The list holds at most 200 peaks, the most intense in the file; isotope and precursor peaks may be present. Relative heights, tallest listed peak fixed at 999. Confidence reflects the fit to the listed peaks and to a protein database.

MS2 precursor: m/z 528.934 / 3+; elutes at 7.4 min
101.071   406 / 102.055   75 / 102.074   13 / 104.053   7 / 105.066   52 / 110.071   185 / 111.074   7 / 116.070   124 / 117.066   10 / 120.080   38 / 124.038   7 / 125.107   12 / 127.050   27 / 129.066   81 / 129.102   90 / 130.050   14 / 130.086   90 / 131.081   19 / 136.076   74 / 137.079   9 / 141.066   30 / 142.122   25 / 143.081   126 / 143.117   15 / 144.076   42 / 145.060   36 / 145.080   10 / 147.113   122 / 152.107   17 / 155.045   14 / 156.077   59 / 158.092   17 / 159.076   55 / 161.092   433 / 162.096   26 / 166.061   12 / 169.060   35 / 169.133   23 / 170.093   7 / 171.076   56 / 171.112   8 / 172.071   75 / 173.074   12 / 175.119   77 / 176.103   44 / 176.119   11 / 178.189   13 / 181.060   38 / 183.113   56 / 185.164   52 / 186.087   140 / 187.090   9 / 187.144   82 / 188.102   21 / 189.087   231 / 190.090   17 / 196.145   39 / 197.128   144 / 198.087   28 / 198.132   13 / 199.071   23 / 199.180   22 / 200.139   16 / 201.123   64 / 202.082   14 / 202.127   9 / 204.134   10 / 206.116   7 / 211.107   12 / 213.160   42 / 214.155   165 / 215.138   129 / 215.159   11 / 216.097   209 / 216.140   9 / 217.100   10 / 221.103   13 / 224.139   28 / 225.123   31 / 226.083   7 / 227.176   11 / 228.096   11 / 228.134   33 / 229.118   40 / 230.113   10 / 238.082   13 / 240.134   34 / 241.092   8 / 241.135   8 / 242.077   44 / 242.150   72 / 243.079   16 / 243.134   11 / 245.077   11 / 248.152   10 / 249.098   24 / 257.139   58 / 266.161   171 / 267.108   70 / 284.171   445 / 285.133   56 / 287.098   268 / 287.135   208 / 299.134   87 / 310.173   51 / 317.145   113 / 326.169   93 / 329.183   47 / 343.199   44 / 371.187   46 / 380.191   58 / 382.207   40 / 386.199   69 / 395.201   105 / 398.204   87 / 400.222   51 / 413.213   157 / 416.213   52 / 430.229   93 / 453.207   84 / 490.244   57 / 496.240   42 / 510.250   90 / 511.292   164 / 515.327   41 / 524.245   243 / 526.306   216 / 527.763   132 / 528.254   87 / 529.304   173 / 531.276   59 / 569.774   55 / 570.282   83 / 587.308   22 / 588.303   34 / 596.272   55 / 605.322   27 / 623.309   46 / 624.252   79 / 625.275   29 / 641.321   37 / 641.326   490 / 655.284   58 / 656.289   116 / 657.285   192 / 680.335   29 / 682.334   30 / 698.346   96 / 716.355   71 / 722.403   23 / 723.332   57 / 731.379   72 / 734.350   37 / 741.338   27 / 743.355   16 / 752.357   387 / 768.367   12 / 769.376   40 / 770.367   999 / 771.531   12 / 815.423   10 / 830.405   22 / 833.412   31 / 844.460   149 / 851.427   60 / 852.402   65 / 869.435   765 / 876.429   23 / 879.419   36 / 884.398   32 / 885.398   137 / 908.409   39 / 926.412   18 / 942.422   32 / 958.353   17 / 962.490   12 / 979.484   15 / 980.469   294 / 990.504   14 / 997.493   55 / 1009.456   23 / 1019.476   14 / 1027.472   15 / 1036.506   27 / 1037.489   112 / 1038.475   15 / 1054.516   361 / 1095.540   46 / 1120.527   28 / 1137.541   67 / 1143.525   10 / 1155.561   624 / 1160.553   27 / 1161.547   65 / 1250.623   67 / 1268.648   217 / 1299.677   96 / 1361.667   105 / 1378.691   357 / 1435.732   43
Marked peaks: 147.113 = y1, 284.171 = y2, 413.213 = y3, 641.326 = y5, 770.367 = y6, 869.435 = y7, 997.493 = y8, 1054.516 = y9, 1155.561 = y10, 1268.648 = y11, 189.087 = b2, 317.145 = b3, 430.229 = b4, 531.276 = b5, 588.303 = b6, 716.355 = b7, 815.423 = b8, 129.102 = y1-H2O, 130.086 = y1-NH3, 266.161 = y2-H2O, 395.201 = y3-H2O, 623.309 = y5-H2O, 752.357 = y6-H2O, 851.427 = y7-H2O, 852.402 = y7-NH3, 979.484 = y8-H2O, 980.469 = y8-NH3, 490.244 = y8-H2O++, 1036.506 = y9-H2O, 1037.489 = y9-NH3, 569.774 = y10-NH3++, 1378.691 = y12-H2O, 171.076 = b2-H2O, 299.134 = b3-H2O, 570.282 = b6-H2O, 698.346 = b7-H2O, 161.092 = a2, 131.081 = int(TG-CO), 141.066 = int(TG-H2O), 158.092 = int(GQ-CO), 159.076 = int(TG), 186.087 = int(GQ), 187.144 = int(LT-CO), 188.102 = int(SQ-CO), 197.128 = int(LT-H2O), 198.087 = int(SQ-H2O), 200.139 = int(QV-CO), 201.123 = int(VE-CO), 211.107 = int(VE-H2O), 214.155 = int(QL-CO), 215.138 = int(LT), 216.097 = int(SQ), 225.123 = int(LE-H2O), 228.134 = int(QV), 229.118 = int(VE), 242.150 = int(QL), 243.134 = int(LE), 245.077 = int(ED), 249.098 = int(EH-H2O), 267.108 = int(EH), 287.135 = int(TGQ), 329.183 = int(SQL), 343.199 = int(QLT), 380.191 = int(LEH), 400.222 = int(QLTG), 101.071 = immonium Q, 102.055 = immonium E, 110.071 = immonium H, 102.074 = immonium Q 13C, 111.074 = immonium H 13C, 162.096 = a2 13C, 187.090 = int(GQ) 13C, 190.090 = b2 13C, 198.132 = int(LT-H2O) 13C, 202.127 = int(VE-CO) 13C, 215.159 = int(QL-CO) 13C, 216.140 = int(LT) 13C, 217.100 = int(SQ) 13C
First choice: TSQLTGQVEDLEHK
Assignment confidence: high, 99%
Modifications: none | Molecular formula: C66H109N19O26 | Calculated monoisotopic mass: 1583.7791 Da | Explained intensity: 63% | Backbone bonds with an ion: 11 of 13 | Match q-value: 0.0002 | Measured neutral mass: 1583.780 Da | Stretches of unproven order: T1-S2, D10-L11

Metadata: The proteins underwent trypsin digestion. These spectra were measured on Orbitrap Fusion Lumos.